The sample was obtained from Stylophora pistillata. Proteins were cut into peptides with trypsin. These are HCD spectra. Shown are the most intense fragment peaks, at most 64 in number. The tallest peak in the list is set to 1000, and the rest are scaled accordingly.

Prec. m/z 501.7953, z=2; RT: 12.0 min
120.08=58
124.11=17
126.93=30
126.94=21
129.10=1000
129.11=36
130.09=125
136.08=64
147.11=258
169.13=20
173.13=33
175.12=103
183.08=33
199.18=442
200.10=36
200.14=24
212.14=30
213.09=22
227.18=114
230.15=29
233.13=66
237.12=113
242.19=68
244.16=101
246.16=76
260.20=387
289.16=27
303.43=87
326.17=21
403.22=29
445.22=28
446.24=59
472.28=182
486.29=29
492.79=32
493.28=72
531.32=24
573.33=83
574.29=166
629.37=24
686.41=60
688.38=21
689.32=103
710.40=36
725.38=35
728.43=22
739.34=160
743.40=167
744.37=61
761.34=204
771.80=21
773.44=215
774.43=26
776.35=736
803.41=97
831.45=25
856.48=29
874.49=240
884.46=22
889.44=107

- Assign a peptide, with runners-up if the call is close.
  KTSITPDLK
Confidence in the match: 99%
Close rivals: none close

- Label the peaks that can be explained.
  129.10 is y1-H2O, 260.20 is y2, 147.11 is y1, 874.49 is y8, 773.44 is y7, 472.28 is y4, 743.40 is b7, 130.09 is y1-NH3, 573.33 is y5, 493.28 is prec-NH3²⁺, 242.19 is y2-H2O, 686.41 is y6, 725.38 is b7-H2O, 492.79 is prec-H2O²⁺, 212.14 is b2-H2O, 230.15 is b2, 856.48 is b8, 531.32 is b5

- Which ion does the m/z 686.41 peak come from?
  What appears at m/z 686.41 is y6, namely the last 6 residues (ITPDLK), charge 1+.

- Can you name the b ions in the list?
  b2, b5, b7 and b8.